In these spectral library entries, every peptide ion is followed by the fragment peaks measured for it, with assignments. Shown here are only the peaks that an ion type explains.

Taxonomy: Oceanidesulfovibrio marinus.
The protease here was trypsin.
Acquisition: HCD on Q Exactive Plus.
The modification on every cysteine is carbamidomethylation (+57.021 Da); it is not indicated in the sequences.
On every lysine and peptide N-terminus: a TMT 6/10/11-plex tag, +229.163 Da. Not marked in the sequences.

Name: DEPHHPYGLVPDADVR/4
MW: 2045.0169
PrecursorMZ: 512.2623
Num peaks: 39
110.0714 35 imm H
136.0755 14 imm Y
158.0922 3 y1-NH3+
175.1187 24 y1+
185.0917 8 internal PD-CO
213.0867 14 internal PD
230.1698 6 tag ion
233.1279 6 internal PY-CO
235.1186 5 internal PH
257.1598 4 y2-NH3+
261.1224 7 internal PY
274.1866 100 y2+
284.1238 3 internal PDA
318.1440 25 internal PYG
327.6633 3 y6-H2O++
336.6683 55 y6++
345.1961 8 b1+
354.6789 3 b4++
388.1863 4 b8+++
389.2115 3 y3+
399.1501 14 internal PDAD
423.2079 46 b5++
431.2278 10 internal PYGL
460.2501 23 y4+
471.7350 5 b6++
474.2379 10 b2+
491.2498 3 b11+++
553.2657 8 b7++
571.2916 3 b3+
575.2776 29 y5+
581.7767 57 b8++
638.3187 46 b9++
672.3298 60 y6+
680.3549 5 a4+
687.8524 5 b10++
688.3524 6 b10++ M+1
708.3500 34 b4+
817.4133 10 a5+
845.4091 26 b5+
Assignment confidence: secure, 99%

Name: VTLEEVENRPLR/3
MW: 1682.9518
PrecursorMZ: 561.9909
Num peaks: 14
102.0551 9 imm E
112.0868 12 imm R-NH3
157.1078 5 y1-H2O+
158.0918 12 y1-NH3+
175.1185 100 y1+
230.1694 44 tag ion
328.2023 18 y5++
430.2840 5 b2+
442.2578 14 y7++
506.7777 8 y8++
543.3660 5 b3+
672.4102 10 b4+
755.4200 5 b11++
801.4539 13 b5+
Assignment confidence: secure, 99%

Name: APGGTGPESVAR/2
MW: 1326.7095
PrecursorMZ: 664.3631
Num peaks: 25
112.0872 2 imm R-NH3
155.0811 3 internal PG
157.1084 2 y1-H2O+
158.0921 4 y1-NH3+
175.1187 26 y1+
229.1291 5 y2-NH3+
230.1696 39 tag ion
246.1564 3 y2+
273.2116 42 a1+
301.2065 100 b1+
432.2557 18 y4+
455.2802 2 b3+
512.3019 3 b4+
514.2609 7 y11++
613.3517 5 b5+
655.3561 8 precursor-H2O++
670.3707 8 b6+
715.3730 3 y7+
873.4423 2 y9+
896.4659 8 b8+
930.4620 6 y10+
983.5009 2 b9+
1027.5160 77 y11+
1082.5654 4 b10+
1153.5925 7 b11+
Assignment confidence: secure, 99%

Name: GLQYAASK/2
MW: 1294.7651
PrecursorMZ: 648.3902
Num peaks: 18
136.0757 8 imm Y
230.1701 100 tag ion
287.1916 13 b1+
372.2804 16 a2+
376.2751 34 y1+
400.2758 25 b2+
463.3069 19 y2+
500.3412 6 a3+
528.3339 26 b3+
534.3455 20 y3+
605.3821 20 y4+
639.3788 8 precursor-H2O++
639.8793 16 precursor-NH3++
691.3959 15 b4+
762.4379 13 b5+
768.4470 17 y5+
833.4681 13 b6+
896.5081 10 y6+
Assignment confidence: secure, 99%